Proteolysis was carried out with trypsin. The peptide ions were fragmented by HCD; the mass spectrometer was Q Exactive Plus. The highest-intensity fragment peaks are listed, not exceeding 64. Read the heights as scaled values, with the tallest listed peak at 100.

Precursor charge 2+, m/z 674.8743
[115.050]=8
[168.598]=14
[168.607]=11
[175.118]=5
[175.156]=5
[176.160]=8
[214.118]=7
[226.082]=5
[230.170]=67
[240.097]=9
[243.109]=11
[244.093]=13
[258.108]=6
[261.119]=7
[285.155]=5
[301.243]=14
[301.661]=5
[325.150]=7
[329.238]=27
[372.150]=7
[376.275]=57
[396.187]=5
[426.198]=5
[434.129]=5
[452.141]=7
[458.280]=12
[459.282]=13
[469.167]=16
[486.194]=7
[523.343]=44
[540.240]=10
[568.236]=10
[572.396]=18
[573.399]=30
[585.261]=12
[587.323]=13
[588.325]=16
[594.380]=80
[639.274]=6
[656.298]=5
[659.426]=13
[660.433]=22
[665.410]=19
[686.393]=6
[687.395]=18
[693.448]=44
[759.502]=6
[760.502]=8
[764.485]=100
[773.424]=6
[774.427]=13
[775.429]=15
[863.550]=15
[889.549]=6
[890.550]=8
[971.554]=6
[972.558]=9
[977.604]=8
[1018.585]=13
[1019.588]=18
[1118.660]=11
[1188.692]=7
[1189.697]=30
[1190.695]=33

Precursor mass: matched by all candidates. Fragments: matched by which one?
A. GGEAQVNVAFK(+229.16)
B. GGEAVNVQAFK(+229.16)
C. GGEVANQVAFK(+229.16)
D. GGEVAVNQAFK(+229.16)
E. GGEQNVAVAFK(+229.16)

Option E.

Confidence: 99%
Fragment annotation:
b2 115.050
internal NV 214.118
b3-H2O 226.082
intact tag 230.170
internal EQ-H2O 240.097
internal QN 243.109
b3 244.093
internal EQ 258.108
internal NVA 285.155
b4 372.150
y1 376.275
b5-NH3 469.167
b5 486.194
y2 523.343
b6-NH3 568.236
b6 585.261
y3 594.380
b7-NH3 639.274
b7 656.298
y4 693.448
y5 764.485
y6 863.550
y7 977.604